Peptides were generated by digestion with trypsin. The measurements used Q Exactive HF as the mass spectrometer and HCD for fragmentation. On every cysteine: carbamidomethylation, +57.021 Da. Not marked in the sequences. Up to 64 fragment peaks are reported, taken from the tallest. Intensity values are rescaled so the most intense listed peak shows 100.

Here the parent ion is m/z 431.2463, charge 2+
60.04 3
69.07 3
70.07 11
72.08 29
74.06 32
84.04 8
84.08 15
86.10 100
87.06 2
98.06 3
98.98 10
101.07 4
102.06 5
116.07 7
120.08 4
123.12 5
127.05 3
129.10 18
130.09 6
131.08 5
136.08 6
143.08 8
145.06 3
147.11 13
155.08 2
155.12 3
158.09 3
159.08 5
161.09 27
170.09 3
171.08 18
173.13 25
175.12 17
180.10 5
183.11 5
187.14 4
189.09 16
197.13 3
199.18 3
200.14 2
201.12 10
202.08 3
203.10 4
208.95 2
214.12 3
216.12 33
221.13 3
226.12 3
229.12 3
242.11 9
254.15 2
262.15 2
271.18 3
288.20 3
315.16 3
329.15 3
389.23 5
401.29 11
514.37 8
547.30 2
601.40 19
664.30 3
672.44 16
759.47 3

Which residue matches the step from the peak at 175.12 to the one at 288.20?
gap=113.08; residue=leucine or isoleucine (L/I); residue mass=113.08

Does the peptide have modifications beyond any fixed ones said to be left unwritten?
Yes, it bears acetylation on the N-terminus and oxidation on M1.

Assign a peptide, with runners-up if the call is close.
(ac)-M(ox)ASILLR (near certain, 99%)

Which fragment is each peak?
Imm-S 60.04 | Imm-L/I 86.10 | y1-NH3 158.09 | y1 175.12 | y2-NH3 271.18 | y2 288.20 | y3 401.29 | y4 514.37 | y5 601.40 | y6 672.44

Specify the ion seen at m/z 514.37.
m/z: 514.37 | Ion: y4 | Description: the last 4 residues (ILLR), charge 1+